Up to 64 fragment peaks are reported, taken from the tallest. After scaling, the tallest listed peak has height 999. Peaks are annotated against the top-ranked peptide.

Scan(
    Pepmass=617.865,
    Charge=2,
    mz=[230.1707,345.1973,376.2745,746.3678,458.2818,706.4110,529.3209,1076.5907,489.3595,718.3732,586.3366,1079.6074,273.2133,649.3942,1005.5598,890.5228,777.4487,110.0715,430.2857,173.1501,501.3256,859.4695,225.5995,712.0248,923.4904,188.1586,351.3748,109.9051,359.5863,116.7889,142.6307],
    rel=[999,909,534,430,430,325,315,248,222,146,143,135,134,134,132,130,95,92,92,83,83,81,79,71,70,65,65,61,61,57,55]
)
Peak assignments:
y1	376.2745
y2	489.3595
y3	649.3942
y4	706.4110
y5	777.4487
y6	890.5228
b1	345.1973
b2	458.2818
b3	529.3209
b4	586.3366
b5	746.3678
b6	859.4695
a2	430.2857
a3	501.3256
a5	718.3732
cleaved tag	230.1707
Call: [TMT6plex]-DLAGC[Carbamidomethyl]IK[TMT6plex] - 0.99
Chemical formula: C48[13C]8H97N11[15N]2O15S; Calculated monoisotopic mass: 1233.7157 Da; Intensity explained: 78%; Bond coverage: 6 of 6; Protein: Aldehyde dehydrogenase 1A1 (ALDH1A1, P00352); Location: 122-128; Cleavage: one end was not made by the enzyme; Residues the ladder does not order: none

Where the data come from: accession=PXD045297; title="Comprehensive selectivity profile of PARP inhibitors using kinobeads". The sample originates from Homo sapiens. Sample details: material: lysate mix of HEK293, K-562, HepG2 cells and placenta; method: kinobeads pull-down, TMT labelled. The protease here was trypsin.